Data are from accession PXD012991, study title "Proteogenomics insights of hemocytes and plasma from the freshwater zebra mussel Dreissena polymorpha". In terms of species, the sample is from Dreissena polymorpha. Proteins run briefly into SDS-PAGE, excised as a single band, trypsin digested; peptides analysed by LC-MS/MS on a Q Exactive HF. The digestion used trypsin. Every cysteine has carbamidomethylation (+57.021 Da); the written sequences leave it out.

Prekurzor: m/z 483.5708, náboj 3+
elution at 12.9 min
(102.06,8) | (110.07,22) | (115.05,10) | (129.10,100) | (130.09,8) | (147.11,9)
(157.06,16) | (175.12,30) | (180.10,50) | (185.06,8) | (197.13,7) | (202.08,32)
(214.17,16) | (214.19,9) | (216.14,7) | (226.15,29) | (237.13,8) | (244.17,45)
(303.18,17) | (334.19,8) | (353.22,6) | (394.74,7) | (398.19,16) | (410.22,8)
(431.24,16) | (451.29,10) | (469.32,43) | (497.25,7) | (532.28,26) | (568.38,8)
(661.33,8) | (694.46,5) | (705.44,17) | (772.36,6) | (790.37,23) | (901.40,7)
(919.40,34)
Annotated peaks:
imm. E: 102.06
y1+: 175.12
b2-NH3+: 185.06
b2+: 202.08
y2+: 303.18
y3+: 431.24
y4+: 532.28
y5+: 661.33
y6-H2O+: 772.36
y6+: 790.37
y7-H2O+: 901.40
y7+: 919.40
ID: SNLSKEEETQQR
Probability correct: 0.99
Alternatives: n/a
PTMs: none | Explained intensity: 31% | Bonds covered: 8 of 11 | Organism: Dreissena polymorpha | Observed mass: 1447.691 Da | Order not shown by the fragments: S1-N2, L3-K5
Apparently also in the isolation window: LM[Oxidation]HVPKPK/2 at m/z 483.28, with y1+ 147.11, y2+ 244.17, b3+ 398.19, y4+ 469.32, b4+ 497.25, y5+ 568.38, y6+ 705.44